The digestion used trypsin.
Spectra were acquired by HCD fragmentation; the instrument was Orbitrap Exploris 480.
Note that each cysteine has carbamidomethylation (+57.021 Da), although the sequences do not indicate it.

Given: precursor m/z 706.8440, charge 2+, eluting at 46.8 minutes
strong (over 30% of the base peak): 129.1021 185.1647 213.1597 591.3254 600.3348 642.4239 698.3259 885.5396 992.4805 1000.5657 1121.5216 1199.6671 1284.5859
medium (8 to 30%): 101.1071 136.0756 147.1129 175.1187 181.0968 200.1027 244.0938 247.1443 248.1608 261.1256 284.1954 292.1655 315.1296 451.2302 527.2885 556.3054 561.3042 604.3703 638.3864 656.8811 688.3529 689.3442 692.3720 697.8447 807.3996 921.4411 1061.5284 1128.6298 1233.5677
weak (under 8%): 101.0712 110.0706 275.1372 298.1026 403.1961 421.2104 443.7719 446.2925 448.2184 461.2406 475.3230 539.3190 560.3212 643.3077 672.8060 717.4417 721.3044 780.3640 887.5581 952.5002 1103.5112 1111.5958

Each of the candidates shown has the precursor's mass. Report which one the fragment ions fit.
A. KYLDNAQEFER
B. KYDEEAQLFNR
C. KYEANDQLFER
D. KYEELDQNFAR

Pick C, KYEANDQLFER. b and y ion matches: 5 for A, 4 for B, 10 for C and 6 for D.

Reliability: near certain, 99%
Peak assignments:
- 101.0712: imm Q
- 101.1071: a1
- 136.0756: imm Y
- 175.1187: y1
- 275.1372: b2-NH3
- 292.1655: b2
- 315.1296: EAN internal
- 403.1961: b3-H2O
- 421.2104: b3
- 451.2302: y3
- 692.3720: y5
- 697.8447: precursor-H2O^2+
- 698.3259: precursor-NH3^2+
- 807.3996: y6
- 921.4411: y7
- 992.4805: y8
- 1103.5112: y9-H2O
- 1121.5216: y9
- 1284.5859: y10
Another precursor seems to contribute: VIAQDPAIEKVTK/2 at m/z 706.41, with y1 147.1129, b2 213.1597, y2 248.1608, b3 284.1954, y4 475.3230, y5 604.3703, y8 885.5396, y9 1000.5657, y10 1128.6298, y11 1199.6671